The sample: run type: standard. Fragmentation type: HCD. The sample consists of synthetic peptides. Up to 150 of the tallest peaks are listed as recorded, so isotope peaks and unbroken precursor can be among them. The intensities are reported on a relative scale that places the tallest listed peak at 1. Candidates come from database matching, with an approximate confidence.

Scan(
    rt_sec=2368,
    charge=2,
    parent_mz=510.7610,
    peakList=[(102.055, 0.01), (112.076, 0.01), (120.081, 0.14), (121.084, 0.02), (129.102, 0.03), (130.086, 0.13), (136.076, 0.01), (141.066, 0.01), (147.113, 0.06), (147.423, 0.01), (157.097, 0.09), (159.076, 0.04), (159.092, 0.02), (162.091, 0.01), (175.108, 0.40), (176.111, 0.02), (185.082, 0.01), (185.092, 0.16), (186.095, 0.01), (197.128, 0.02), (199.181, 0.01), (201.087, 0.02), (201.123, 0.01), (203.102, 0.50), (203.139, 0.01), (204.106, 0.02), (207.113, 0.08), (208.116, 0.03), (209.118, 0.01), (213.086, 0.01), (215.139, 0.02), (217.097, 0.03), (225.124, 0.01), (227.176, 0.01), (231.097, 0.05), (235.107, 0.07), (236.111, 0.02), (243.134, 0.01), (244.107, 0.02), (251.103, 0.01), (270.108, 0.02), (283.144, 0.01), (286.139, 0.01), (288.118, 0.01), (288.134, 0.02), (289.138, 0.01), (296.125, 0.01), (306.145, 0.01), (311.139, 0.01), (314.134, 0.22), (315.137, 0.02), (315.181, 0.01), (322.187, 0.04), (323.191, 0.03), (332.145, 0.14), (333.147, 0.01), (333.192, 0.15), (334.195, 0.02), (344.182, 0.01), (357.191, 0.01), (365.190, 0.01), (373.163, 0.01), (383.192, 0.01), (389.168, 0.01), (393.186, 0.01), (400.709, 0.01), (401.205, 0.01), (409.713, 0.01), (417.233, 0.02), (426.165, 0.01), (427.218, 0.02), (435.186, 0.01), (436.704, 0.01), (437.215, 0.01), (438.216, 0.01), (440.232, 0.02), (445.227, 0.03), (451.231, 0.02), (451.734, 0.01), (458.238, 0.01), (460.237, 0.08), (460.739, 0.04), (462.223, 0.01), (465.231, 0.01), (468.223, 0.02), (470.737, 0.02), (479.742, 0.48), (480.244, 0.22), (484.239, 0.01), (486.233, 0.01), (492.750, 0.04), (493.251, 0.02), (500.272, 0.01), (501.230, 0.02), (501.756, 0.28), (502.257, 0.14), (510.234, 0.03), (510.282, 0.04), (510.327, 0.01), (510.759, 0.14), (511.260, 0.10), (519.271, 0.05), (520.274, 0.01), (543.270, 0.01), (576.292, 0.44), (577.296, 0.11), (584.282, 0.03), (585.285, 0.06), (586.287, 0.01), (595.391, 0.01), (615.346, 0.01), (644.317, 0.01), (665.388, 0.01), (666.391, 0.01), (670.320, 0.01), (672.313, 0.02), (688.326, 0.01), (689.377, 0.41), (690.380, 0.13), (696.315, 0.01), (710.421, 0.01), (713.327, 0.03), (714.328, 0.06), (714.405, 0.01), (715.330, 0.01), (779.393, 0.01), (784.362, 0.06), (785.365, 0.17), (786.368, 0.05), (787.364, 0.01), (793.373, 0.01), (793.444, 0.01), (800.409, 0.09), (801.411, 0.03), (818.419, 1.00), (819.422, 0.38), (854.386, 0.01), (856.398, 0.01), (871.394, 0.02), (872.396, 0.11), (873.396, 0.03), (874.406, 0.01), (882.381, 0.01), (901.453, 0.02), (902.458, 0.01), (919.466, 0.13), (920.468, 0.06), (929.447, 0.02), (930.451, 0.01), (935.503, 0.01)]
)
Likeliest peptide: TTEIGWWK (confident, 99%)
Modifications: none; Elemental formula: C49H69N11O13; Theoretical neutral mass: 1019.5076 Da; Precursor error: -0.2 ppm; Share of listed intensity explained: 69%; Bonds covered: 7 of 7; Neutral mass: 1019.507 Da; Order not shown by the fragments: none
Assignments: 102.055: imm E, 129.102: y1-18, 130.086: y1-17, 147.113: y1, 159.092: imm W, 175.108: a2, 176.111: a2 13C, 185.092: b2-18, 186.095: b2-18 13C, 203.102: b2, 204.106: b2 13C, 213.086: internal TE-18, 215.139: internal EI-28, 225.124: internal EI-18, 231.097: internal TE, 243.134: internal EI, 244.107: internal GW, 314.134: b3-18, 315.137: b3-18 13C, 315.181: y2-18, 332.145: b3, 333.147: b3 13C, 333.192: y2, 334.195: y2 13C, 344.182: internal TEI, 357.191: internal IGW, 373.163: internal WW, 400.709: y6-18(2+), 401.205: internal TEIG, 409.713: y6(2+), 417.233: a4, 427.218: b4-18, 445.227: b4, 451.231: y7-18(2+), 451.734: y7-18(2+) 13C, 460.237: y7(2+), 460.739: y7(2+) 13C, 484.239: b5-18, 486.233: internal EIGW, 501.756: prec-18(2+), 502.257: prec-18(2+) 13C, 510.759: prec(2+), 511.260: prec(2+) 13C, 519.271: y3, 520.274: y3 13C, 543.270: internal IGWW, 576.292: y4, 577.296: y4 13C, 670.320: b6-18, 688.326: b6, 689.377: y5, 690.380: y5 13C, 800.409: y6-18, 801.411: y6-18 13C, 818.419: y6, 819.422: y6 13C, 856.398: b7-18, 901.453: y7-18, 902.458: y7-18 13C, 919.466: y7, 920.468: y7 13C